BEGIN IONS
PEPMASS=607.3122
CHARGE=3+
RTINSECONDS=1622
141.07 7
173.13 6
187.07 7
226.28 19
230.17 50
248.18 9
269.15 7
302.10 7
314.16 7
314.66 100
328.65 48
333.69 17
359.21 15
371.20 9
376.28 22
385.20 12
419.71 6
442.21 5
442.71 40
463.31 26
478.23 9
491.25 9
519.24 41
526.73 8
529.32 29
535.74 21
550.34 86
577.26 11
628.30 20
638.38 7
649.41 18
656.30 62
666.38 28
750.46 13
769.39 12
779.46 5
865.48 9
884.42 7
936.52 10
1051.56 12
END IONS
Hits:
  [+229.1629]-EC[+57.0215]HLN[+0.9840]ADTVSSK[+229.1629] | secure
Modified residues: a TMT 6/10/11-plex tag on the N-terminus, carbamidomethylation on C2, deamidation on N5 and a TMT 6/10/11-plex tag on K12 | Monoisotopic mass: 1818.9188 Da | Protein: AP-2 complex subunit beta (AP2B1, P63010) | Protein positions: 856-867 | Neutral mass: 1818.915 Da | Residues the ladder does not order: none
Assignments: int N[+0.9840]A at 187.07 | whole tag at 230.17 | int N[+0.9840]AD at 302.10 | b3(2+) at 328.65 | b1 at 359.21 | y1 at 376.28 | b4(2+) at 385.20 | b5(2+) at 442.71 | y2 at 463.31 | b6(2+) at 478.23 | a2 at 491.25 | b2 at 519.24 | b7-18(2+) at 526.73 | b7(2+) at 535.74 | y3 at 550.34 | b8-18(2+) at 577.26 | a3 at 628.30 | y4 at 649.41 | b3 at 656.30 | y5 at 750.46 | b4 at 769.39 | y6 at 865.48 | b5 at 884.42 | y7 at 936.52

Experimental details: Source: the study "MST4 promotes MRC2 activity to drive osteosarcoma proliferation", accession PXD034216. The specimen is from Homo sapiens. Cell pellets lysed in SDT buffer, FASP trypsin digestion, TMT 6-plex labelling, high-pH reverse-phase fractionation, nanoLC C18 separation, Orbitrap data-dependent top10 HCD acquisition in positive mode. Digestion: trypsin. The peptide ions were fragmented by HCD; the mass spectrometer was Orbitrap Fusion.